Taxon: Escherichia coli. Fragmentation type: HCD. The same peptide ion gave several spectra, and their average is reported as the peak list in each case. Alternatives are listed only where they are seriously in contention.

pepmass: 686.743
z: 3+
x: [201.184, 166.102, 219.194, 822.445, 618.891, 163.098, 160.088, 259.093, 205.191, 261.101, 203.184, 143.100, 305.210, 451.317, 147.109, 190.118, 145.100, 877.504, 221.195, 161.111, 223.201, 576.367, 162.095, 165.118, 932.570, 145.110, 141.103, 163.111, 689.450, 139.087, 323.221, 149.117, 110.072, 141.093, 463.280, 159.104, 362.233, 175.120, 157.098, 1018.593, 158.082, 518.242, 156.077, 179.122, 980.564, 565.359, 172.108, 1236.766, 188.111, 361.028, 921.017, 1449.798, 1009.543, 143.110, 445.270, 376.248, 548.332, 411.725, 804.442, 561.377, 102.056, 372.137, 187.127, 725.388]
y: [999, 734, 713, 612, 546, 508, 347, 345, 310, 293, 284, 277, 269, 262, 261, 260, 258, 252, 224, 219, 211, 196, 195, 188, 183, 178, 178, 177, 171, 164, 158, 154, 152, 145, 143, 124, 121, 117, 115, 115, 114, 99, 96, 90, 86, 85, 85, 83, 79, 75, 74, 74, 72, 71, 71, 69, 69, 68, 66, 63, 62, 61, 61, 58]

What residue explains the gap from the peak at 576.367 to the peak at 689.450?
The separation is 113.083, consistent with leucine or isoleucine (L/I) at residue mass 113.084.

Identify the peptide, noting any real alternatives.
[iTRAQ8plex]-GTLIK[iTRAQ8plex]DPC[Carbamidomethyl]NK[iTRAQ8plex] - 0.99

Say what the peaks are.
y1 = 451.317, y2 = 565.359, y3 = 725.388, y4 = 822.445, y4++ = 411.725, b1 = 362.233, b2 = 463.280, b3 = 576.367, b4 = 689.450, b5++ = 561.377, b6 = 1236.766, b6++ = 618.891, b9++ = 804.442, y2-NH3 = 548.332, b2-H2O = 445.270, int. PC[Carbamidomethyl]N = 372.137, tag ion = 305.210

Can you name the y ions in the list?
y1, y2, y3 and y4.